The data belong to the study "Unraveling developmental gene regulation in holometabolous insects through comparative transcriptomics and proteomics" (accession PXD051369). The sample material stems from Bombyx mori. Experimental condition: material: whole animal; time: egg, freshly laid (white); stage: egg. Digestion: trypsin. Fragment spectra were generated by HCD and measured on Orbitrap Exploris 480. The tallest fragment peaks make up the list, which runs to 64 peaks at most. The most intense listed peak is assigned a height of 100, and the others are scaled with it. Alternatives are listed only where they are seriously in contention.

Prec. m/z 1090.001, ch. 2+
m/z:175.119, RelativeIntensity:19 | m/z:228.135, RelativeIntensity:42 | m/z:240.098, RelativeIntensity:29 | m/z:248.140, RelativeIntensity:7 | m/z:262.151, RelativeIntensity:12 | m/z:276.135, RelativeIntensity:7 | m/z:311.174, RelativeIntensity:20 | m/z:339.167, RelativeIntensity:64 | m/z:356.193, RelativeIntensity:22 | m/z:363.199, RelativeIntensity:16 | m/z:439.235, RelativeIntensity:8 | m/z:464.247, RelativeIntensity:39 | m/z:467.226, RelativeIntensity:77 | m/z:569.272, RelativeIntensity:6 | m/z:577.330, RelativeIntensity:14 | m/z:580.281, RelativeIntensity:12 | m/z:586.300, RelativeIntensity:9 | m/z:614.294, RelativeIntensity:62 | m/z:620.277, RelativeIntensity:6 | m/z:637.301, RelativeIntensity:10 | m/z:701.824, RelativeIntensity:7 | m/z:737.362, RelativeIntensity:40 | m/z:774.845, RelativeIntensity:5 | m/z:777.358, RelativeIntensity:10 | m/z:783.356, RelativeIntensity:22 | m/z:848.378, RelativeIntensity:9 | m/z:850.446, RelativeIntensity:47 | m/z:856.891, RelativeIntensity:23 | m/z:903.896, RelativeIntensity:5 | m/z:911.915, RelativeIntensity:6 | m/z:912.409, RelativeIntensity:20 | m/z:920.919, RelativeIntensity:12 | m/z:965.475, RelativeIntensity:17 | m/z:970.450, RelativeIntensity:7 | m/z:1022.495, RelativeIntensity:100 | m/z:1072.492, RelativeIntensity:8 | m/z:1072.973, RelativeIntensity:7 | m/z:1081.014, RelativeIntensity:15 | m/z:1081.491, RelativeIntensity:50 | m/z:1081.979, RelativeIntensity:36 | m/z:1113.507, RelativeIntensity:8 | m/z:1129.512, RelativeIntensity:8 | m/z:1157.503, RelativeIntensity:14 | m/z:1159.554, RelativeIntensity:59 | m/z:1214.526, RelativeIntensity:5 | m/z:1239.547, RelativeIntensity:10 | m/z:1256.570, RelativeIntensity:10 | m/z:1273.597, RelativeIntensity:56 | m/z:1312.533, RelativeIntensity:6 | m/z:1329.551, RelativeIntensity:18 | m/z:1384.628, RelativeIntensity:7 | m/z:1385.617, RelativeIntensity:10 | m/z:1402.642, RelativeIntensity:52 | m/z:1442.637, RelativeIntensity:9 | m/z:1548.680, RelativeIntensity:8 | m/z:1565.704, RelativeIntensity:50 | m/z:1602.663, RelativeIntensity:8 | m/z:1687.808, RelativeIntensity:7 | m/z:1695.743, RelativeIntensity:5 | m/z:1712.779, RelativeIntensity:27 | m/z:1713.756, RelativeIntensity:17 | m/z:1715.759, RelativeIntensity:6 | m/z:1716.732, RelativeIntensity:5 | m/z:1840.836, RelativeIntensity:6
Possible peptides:
#1 (-17.03)-QQVQFYENHGDIC(+57.02)ITTSR (confidence 99%)
PTMs: cyclisation to pyroglutamate on the N-terminus and carbamidomethylation on C13; Elemental formula: C93H139N27O32S; Explained intensity: 90%; Bonds covered: 16 of 17; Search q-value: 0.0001; Precursor neutral mass: 2177.987 Da
Peak identities:
175.119  y(1)+
228.135  int. QV
240.098  b(2)+
248.140  int. QF-CO
262.151  y(2)+
276.135  int. QF
311.174  a(3)+
339.167  b(3)+
356.193  int. QVQ
363.199  y(3)+
464.247  y(4)+
467.226  b(4)+
577.330  y(5)+
580.281  y(10)++
586.300  a(5)+
614.294  b(5)+
637.301  y(11)++
701.824  y(12)++
737.362  y(6)+
774.845  y(13)-NH3++
777.358  b(6)+
783.356  y(13)++
848.378  y(14)-NH3++
850.446  y(7)+
856.891  y(14)++
911.915  y(15)-H2O++
912.409  y(15)-NH3++
920.919  y(15)++
965.475  y(8)+
970.450  y(16)++
1022.495  y(9)+
1081.491  precursor-NH3++
1129.512  a(9)+
1157.503  b(9)+
1159.554  y(10)+
1214.526  b(10)+
1256.570  y(11)-NH3+
1273.597  y(11)+
1312.533  b(11)-NH3+
1329.551  b(11)+
1384.628  y(12)-H2O+
1385.617  y(12)-NH3+
1402.642  y(12)+
1442.637  b(12)+
1548.680  y(13)-NH3+
1565.704  y(13)+
1602.663  b(13)+
1695.743  y(14)-NH3+
1712.779  y(14)+
1715.759  b(14)+
1840.836  y(15)+